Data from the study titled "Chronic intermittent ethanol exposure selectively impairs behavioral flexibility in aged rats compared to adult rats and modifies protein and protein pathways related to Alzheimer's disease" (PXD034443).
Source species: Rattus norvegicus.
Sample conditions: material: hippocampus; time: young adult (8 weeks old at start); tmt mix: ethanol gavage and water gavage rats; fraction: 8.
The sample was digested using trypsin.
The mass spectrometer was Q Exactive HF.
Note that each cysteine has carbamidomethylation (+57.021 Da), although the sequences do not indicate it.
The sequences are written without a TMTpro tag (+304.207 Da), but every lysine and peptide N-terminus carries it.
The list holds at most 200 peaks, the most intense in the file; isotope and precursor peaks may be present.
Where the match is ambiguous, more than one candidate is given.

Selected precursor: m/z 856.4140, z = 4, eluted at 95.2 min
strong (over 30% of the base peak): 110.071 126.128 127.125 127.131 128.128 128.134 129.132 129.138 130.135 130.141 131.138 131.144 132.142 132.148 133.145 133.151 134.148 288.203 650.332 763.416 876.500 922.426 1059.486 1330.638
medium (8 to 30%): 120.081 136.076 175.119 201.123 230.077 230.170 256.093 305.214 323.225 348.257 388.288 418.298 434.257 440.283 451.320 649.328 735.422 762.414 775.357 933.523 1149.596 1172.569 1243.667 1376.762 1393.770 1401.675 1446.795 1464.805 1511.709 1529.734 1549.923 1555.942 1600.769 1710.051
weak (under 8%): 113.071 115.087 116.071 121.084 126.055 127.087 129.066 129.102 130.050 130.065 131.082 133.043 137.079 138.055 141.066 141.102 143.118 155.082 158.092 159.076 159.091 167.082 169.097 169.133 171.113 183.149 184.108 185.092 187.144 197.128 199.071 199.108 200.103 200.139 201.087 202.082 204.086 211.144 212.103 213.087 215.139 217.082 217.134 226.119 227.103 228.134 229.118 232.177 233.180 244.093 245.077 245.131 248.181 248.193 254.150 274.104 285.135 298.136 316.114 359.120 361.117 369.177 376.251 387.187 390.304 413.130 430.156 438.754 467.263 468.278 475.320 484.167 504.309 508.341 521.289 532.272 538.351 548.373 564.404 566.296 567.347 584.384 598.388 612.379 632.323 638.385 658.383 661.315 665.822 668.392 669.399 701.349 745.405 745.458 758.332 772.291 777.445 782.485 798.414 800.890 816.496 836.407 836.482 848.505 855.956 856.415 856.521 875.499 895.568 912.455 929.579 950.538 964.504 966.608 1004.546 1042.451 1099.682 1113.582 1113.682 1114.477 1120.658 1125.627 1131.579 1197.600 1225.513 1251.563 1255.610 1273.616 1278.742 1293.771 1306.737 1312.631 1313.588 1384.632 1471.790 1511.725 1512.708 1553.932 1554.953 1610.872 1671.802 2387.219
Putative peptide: ESELLGTDLMNDEAAQAGTLHFNEEDLR
Probability correct: 0.99
Lower-ranked matches: none
Modified residues: only the fixed ones
Formula: C138[13C]7H229N37[15N]2O54S
Monoisotopic mass: 3421.6268 Da
Precursor mass error: +0.0 ppm
Cleavages seen: 21 of 27
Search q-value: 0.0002
Species: Rattus norvegicus
Neutral mass: 3421.627 Da
Order not shown by the fragments: T7-D8, L9-E13, E25-D26
Annotation:
immonium H	110.071
immonium F	120.081
immonium F iso1	121.084
tag reporter	126.128
tag reporter	127.125
tag reporter	127.131
tag reporter	128.128
tag reporter	128.134
int AG	129.066
tag reporter	129.132
tag reporter	129.138
tag reporter	130.135
tag reporter	130.141
int GT-CO	131.082
tag reporter	131.138
tag reporter	131.144
tag reporter	132.142
tag reporter	132.148
tag reporter	133.145
tag reporter	133.151
tag reporter	134.148
int GT-H2O	141.066
int LG-CO	143.118
y(1)-NH3	158.092
int GT	159.076
int LG	171.113
y(1)	175.119
int TL-CO	187.144
int TL-H2O	197.128
int SE-H2O	199.071
int AQ	200.103
int EA	201.087
int DL-CO	201.123
int ND-CO	202.082
int TL	215.139
int SE	217.082
int DL	229.118
int ND	230.077
int NE	244.093
int DE	245.077
int LM	245.131
int GTD-H2O	256.093
int GTD	274.104
int HF	285.135
y(2)	288.203
cleaved tag	305.214
int DEA	316.114
int NDE	359.120
int MND	361.117
int LGTD	387.187
int NDEA	430.156
b(1)	434.257
b(2)	521.289
y(4)	532.272
b(3)-H2O	632.323
b(3)	650.332
y(5)	661.315
y(11)²⁺	665.822
a(4)	735.422
b(4)-H2O	745.405
y(6)-NH3	758.332
b(4)	763.416
y(6)	775.357
y(14)²⁺	800.890
y(15)²⁺	836.407
a(5)	848.505
precursor⁴⁺	856.415
b(5)	876.500
y(7)	922.426
b(6)	933.523
y(8)-NH3	1042.451
y(8)	1059.486
b(8)-H2O	1131.579
b(8)	1149.596
y(9)	1172.569
y(10)-H2O	1255.610
y(10)	1273.616
y(11)-H2O	1312.631
y(11)	1330.638
y(12)	1401.675
y(13)-H2O	1511.725
y(13)	1529.734
y(14)	1600.769
y(15)	1671.802